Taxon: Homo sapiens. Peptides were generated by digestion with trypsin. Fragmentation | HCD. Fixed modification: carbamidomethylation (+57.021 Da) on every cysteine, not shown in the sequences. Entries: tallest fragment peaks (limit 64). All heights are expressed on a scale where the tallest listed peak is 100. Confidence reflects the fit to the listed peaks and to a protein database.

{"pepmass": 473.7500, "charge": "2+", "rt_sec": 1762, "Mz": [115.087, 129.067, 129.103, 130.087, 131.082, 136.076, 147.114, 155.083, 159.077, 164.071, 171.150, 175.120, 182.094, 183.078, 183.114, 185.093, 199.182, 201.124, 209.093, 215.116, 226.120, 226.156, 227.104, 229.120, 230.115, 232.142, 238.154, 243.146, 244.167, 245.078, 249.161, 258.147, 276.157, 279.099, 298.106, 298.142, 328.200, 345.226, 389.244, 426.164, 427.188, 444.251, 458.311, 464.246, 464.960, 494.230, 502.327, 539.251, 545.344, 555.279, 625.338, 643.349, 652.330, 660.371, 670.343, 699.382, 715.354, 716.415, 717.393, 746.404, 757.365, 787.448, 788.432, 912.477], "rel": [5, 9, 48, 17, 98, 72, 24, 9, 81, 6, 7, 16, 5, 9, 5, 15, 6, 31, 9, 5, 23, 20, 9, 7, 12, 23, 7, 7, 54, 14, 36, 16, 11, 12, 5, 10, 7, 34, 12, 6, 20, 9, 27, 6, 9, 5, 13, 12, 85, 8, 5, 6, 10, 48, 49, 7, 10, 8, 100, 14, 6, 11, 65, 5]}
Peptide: SAAGN(+0.98)SILGR (confidence 90%)
PTMs: deamidation on N5 | Theoretical neutral mass: 945.4880 Da | Error: -2.7 ppm | Intensity explained: 49% | Bonds covered: 8 of 9 | Protein: GTPase IMAP family member 8 (GIMAP8, Q8ND71) | Taxon: Homo sapiens | Neutral mass: 945.485 Da | Residues whose order the peaks leave open: S1-A2
Annotation:
int. AG 129.067
a_2 131.082
b_2 159.077
y_1 175.120
int. SI-H2O 183.114
int. SI 201.124
y_2-NH3 215.116
b_3 230.115
y_2 232.142
y_3-NH3 328.200
y_3 345.226
y_4 458.311
y_5 545.344
y_6-NH3 643.349
y_6 660.371
y_7-H2O 699.382
y_7 717.393
y_8 788.432